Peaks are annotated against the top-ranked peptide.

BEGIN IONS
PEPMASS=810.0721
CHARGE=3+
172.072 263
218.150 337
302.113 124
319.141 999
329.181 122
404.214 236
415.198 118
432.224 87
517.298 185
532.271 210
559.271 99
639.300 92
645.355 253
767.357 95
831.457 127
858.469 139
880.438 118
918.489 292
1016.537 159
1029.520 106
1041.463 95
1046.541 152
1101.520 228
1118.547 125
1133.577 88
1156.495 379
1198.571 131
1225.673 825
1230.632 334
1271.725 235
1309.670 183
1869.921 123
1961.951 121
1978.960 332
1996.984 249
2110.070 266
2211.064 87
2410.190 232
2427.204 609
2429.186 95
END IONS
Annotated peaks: 172.072 = b2 | 302.113 = b3-NH3 | 319.141 = b3 | 329.181 = y3-NH3 | 415.198 = b4-NH3 | 432.224 = b4 | 532.271 = y5 | 645.355 = y6 | 858.469 = y8 | 1016.537 = y10 | 1046.541 = y20-H2O++ | 1101.520 = b10-NH3 | 1118.547 = b10 | 1198.571 = b11-NH3 | 1978.960 = y19-H2O | 1996.984 = y19 | 2110.070 = y20
ID: NGFIQSLKDDPS[-18.0106]QSANVLGEAQK 0.35
Measured neutral mass: 2427.194 Da

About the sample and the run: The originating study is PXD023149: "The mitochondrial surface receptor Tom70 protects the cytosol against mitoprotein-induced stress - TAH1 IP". Organism(s): Saccharomyces cerevisiae. Sample conditions: material: cell lysate; extract: GFP-Trap immunoprecipitate. The digest was prepared with trypsin. Instrument: Q Exactive HF. Fragment peaks have been charge-reduced to 1+ wherever their charge could be determined.